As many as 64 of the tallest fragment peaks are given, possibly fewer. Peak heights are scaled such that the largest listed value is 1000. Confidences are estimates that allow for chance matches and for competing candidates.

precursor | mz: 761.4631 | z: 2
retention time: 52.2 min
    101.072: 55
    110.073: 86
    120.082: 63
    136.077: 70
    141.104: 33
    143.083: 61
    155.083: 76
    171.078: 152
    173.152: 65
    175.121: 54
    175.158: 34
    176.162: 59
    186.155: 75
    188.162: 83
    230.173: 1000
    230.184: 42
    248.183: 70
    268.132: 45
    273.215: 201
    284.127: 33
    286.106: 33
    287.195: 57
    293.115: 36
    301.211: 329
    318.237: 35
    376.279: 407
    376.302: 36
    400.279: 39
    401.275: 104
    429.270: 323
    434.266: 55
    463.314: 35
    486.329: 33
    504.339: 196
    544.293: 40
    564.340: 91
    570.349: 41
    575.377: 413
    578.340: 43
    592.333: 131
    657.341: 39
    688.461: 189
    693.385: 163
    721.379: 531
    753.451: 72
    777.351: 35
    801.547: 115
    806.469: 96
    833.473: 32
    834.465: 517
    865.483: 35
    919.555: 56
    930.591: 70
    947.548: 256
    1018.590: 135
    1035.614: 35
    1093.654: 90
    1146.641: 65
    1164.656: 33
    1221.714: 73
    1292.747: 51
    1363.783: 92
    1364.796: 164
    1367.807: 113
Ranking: {"[+229.1629]-AQYELIAQK[+229.1629]": "tentative, 50%", "[+229.1629]-AQYEIIAQK[+229.1629]": "tentative, 50%"}
Leucine and isoleucine cannot be told apart here.
Fragment matches (best match): y1 +K[+229.1629] = 376.28 | y2 +Q = 504.34 | y3 +A = 575.38 | y4 +I = 688.46 | y5 +L = 801.55 | y5^2 = 401.28 | y6 +E = 930.59 | y7 +Y = 1093.65 | y8 +Q = 1221.71 | b1 +[+229.1629]-A = 301.21 | b2 +Q = 429.27 | b3 +Y = 592.33 | b4 +E = 721.38 | b5 +L = 834.47 | b6 +I = 947.55 | b7 +A = 1018.59 | b8 +Q = 1146.64 | y2-18 = 486.33 | a1 = 273.22 | a3 = 564.34 | a4 = 693.39 | a5 = 806.47 | a6 = 919.56 | YE internal = 293.12 | Imm-Q = 101.07 | Imm-Y = 136.08 | cleaved tag = 230.17

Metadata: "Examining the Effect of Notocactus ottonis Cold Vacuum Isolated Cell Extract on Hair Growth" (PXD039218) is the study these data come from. The sample: organism: Mus musculus; material: skin; treatment: vehicle (propylene glycol, ethanol, water); time: 1 week; fraction: 4. Enzyme used for proteolysis: trypsin. How were the spectra acquired? On Q Exactive, using HCD.